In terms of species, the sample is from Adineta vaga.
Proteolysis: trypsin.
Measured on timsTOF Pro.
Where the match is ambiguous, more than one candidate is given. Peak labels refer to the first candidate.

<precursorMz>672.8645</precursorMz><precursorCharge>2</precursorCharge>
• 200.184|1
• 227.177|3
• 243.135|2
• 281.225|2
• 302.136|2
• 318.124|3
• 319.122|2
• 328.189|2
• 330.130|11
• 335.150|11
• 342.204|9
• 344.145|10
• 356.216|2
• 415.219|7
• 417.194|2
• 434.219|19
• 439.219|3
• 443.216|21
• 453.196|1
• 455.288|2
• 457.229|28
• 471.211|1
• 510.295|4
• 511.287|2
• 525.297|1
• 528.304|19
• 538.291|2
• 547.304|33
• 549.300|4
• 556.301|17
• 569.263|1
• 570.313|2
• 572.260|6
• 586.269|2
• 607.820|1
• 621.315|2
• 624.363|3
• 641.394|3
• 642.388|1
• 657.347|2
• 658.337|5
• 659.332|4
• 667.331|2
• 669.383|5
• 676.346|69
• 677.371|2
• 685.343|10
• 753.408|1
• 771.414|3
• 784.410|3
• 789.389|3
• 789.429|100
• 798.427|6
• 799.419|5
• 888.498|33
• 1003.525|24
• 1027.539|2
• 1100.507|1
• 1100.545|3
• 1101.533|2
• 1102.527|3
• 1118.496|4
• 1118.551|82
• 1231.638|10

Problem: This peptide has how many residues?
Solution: Number of residues: 11.

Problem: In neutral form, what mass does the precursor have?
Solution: Applying (m/z − 1.00728) × 2 yields 1343.714 Da.

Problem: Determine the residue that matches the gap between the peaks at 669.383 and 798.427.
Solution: A residue mass of 129.043, that of glutamate (E), matches the observed gap of 129.044.

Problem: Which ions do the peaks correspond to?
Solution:
y2 +C[+57.0215]R	335.15
y3 +V	434.22
y4 +L	547.30
y5 +E	676.35
y6 +L	789.43
y7 +V	888.50
y8 +D	1003.53
y9 +D	1118.55
y10 +I	1231.64
b2 +LI	227.18
b3 +D	342.20
b4 +D	457.23
b5 +V	556.30
b6 +L	669.38
b7 +E	798.43
y2-NH3	318.12
y3-NH3	417.19
y5-H2O	658.34
y6-H2O	771.41
y9-H2O	1100.55
y9-NH3	1101.53
b4-H2O	439.22
b5-H2O	538.29
a5	528.30
internal LE	243.14
internal DVL	328.19
internal DDV	330.13
internal IDD	344.15
internal LEL	356.22
internal IDDV	443.22
internal VLEL	455.29
y9-NH3 isotope	1102.53

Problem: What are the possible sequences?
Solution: LIDDVLELVC[+57.0215]R
ID confidence: high, 99%

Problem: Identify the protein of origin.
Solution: Ubiquitin-like domain-containing protein (EDS130_LOCUS7889, A0A813X393, Adineta ricciae), residues 125 to 135; the same sequence is also encoded elsewhere (other genes: 1).

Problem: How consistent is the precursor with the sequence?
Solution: Calc. m/z 672.8632, error +1.9 ppm.

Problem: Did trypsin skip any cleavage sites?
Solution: No site was missed.

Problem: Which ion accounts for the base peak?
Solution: m/z 789.429 represents y6, namely the last 6 residues (LELVCR), charge 1+.